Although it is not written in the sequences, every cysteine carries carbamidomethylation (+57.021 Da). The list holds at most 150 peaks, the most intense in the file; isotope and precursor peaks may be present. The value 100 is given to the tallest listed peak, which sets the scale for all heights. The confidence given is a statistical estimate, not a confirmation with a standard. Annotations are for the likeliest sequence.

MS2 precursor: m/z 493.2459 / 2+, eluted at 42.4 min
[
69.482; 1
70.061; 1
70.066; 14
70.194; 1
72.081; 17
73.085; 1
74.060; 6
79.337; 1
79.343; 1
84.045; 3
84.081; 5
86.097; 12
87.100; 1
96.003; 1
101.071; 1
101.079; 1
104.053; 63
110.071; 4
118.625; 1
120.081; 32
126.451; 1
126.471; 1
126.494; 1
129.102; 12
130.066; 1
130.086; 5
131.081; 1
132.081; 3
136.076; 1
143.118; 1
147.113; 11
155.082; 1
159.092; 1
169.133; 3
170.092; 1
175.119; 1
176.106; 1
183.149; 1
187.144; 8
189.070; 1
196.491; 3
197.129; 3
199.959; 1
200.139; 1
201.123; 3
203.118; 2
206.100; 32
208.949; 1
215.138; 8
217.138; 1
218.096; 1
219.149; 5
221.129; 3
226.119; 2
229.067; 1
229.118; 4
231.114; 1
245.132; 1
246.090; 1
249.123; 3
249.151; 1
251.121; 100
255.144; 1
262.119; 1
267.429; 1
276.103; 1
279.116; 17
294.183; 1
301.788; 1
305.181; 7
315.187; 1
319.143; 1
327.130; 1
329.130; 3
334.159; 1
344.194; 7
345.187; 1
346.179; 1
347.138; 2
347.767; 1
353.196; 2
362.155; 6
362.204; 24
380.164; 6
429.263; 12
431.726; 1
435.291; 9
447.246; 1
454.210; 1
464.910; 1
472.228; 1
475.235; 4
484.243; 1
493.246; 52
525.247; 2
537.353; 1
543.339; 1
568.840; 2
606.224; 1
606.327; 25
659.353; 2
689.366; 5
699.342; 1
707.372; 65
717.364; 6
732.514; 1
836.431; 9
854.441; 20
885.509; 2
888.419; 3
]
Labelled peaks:
ion	m/z
y1 +K	147.113
y3 +SA	305.181
y4 +G	362.204
y6 +IM	606.327
y7 +T	707.372
y8 +F	854.441
b2 +MF	279.116
b3 +T	380.164
y1-18	129.102
y1-17	130.086
y2-18	200.139
y2-17	201.123
y4-18	344.194
y7-18	689.366
y7-18^2	345.187
y8-18	836.431
b3-18	362.155
b4-18	475.235
a2	251.121
prec-18^2	484.243
prec^2	493.246
internal TI-28	187.144
internal MG	189.070
internal TI-18	197.129
internal TI	215.138
internal IM-28	217.138
internal FT-28	221.129
internal FT-18	231.114
internal IM	245.132
internal FT	249.123
internal MGS	276.103
internal TIM	346.179
internal MGSA	347.138
T immonium	74.060
K-17 immonium	84.081
L/I immonium	86.097
M immonium	104.053
F immonium	120.081
L/I immonium 13C	87.100
Potential peptides: {"MFTIMGSAK": 0.99}
Modified residues: none
Chemical formula: C43H72N10O12S2
Calculated monoisotopic mass: 984.4773 Da
Intensity explained: 75%
Bonds covered: 6 of 8
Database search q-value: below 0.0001
Source protein: K Homology domain-containing protein (SMACR_00067, A0A8S8ZHL5)
Location: 335-343
Precursor neutral mass: 984.477 Da
Residues the ladder does not order: I4-M5, S7-A8

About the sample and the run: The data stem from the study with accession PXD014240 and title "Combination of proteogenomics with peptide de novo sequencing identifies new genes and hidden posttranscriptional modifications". This one is from Sordaria macrospora. Proteins were digested with trypsin.